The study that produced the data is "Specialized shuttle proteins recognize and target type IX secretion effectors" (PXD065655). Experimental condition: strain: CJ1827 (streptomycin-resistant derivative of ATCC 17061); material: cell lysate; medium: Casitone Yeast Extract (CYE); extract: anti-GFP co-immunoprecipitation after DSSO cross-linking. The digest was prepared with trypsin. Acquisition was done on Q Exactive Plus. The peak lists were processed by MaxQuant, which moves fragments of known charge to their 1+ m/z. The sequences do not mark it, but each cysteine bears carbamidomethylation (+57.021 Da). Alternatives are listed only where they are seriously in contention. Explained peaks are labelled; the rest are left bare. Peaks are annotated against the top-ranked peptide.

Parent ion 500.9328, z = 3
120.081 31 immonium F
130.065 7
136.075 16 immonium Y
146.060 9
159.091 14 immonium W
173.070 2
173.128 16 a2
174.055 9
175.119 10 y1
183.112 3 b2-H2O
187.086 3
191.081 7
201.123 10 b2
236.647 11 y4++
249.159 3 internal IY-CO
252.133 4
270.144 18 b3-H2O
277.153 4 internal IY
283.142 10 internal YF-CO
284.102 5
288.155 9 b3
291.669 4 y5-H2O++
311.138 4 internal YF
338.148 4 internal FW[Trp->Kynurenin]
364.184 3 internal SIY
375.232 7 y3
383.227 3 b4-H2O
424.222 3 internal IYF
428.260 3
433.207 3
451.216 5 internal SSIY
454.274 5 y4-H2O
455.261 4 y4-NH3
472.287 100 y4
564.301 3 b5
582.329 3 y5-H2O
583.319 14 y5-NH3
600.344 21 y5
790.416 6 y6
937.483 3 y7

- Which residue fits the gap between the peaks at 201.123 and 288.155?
  Observed difference: 87.032. Matching residue: serine (S). Residue mass: 87.032.

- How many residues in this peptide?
  The peptide is 12 residues long.

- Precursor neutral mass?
  1499.777 Da; that is (m/z − 1.00728) times 3.

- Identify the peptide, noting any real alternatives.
  ISSIYFW[Trp->Kynurenin]QPTVR (90%)

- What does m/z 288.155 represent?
  Ion: b3. m/z: 288.155. Corresponds to the first 3 residues (ISS), charge 1+.